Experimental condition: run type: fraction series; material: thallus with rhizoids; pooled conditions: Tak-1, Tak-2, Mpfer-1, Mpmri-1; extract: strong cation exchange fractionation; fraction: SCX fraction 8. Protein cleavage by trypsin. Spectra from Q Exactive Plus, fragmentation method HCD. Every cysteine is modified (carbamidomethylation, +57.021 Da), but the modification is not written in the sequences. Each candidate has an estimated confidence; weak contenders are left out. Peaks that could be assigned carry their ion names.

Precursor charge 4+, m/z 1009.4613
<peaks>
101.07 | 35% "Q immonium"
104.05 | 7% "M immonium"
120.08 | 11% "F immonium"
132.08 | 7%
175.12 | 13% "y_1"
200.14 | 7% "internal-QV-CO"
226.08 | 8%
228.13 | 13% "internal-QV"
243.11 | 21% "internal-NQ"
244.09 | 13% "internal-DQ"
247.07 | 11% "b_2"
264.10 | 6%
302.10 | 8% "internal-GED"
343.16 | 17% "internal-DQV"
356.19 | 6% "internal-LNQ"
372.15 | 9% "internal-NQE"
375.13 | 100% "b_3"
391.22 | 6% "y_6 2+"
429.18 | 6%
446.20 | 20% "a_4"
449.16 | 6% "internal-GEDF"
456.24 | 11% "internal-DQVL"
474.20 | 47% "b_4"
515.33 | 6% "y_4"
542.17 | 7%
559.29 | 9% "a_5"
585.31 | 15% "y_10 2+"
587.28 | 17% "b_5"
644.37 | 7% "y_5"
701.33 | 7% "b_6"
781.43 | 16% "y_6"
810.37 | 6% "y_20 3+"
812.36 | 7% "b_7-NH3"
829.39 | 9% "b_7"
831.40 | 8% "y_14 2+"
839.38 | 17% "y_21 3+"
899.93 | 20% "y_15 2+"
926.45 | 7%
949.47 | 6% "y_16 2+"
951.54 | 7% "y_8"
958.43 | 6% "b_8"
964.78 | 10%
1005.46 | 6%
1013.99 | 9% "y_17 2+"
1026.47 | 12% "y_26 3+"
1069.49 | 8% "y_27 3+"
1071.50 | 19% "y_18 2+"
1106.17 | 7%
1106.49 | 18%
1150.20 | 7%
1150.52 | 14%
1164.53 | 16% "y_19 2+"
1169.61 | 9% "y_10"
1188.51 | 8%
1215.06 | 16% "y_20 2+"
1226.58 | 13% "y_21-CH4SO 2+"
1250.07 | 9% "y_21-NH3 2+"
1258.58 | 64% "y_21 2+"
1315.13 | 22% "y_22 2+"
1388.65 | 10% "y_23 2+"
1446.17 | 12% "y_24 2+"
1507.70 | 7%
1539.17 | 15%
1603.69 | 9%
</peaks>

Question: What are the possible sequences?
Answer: MDQVLNQEGEDFISTWDEVHETFDAM[Oxidation]GLHENLLR
Confidence in the match: 0.99